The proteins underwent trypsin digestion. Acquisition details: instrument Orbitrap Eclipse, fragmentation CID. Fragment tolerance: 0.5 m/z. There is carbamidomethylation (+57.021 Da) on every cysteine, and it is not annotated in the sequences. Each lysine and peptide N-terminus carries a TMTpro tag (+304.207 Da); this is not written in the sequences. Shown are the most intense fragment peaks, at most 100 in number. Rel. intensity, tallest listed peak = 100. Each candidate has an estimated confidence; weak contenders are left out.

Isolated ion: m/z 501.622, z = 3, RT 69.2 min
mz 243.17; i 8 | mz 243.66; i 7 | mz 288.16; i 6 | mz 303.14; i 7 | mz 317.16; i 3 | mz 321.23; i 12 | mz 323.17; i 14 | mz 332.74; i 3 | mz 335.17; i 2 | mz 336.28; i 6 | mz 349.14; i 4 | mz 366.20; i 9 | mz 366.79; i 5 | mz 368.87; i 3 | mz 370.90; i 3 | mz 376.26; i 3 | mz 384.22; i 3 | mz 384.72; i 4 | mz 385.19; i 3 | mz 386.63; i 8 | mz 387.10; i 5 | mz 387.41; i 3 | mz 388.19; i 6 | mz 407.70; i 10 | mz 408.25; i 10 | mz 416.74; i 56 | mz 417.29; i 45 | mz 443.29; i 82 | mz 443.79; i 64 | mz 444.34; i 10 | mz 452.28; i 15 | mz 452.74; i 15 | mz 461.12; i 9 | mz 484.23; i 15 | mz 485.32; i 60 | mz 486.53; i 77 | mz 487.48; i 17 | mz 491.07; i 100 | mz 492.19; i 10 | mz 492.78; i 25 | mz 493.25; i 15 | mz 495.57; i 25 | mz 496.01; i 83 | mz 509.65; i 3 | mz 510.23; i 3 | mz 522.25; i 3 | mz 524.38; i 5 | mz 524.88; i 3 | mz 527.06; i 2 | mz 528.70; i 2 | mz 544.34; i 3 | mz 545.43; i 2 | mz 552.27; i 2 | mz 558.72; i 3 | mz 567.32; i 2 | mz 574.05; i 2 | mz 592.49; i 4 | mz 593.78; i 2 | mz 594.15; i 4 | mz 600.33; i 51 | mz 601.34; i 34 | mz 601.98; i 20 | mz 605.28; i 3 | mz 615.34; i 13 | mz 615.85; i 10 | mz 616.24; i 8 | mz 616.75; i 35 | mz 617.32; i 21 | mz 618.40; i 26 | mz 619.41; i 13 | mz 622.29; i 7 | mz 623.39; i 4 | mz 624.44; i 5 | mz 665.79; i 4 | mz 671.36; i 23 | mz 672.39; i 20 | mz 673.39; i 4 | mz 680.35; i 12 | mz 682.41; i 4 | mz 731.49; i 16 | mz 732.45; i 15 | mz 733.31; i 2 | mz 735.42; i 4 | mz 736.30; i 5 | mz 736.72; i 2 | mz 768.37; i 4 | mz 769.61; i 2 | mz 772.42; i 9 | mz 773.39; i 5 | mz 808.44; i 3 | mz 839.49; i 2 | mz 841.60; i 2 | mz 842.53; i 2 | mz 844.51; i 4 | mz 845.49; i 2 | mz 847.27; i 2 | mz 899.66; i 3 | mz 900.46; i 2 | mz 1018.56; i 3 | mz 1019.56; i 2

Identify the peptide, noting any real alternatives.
{"LAELTADPAAAR": "99%"}

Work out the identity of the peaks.
y5++ at 243.17; y3 at 317.16; y7++ at 336.28; y4 at 388.19; b5++ at 416.74; y9++ at 443.29; b6++ at 452.28; y5 at 485.32; prec-H2O+++ at 496.01; y6 at 600.33; b3 at 618.40; b3 iso1 at 619.41; y7 at 671.36; b4 at 731.49; y8 at 772.42; y8 iso1 at 773.39; b7 at 1018.56; b7 iso1 at 1019.56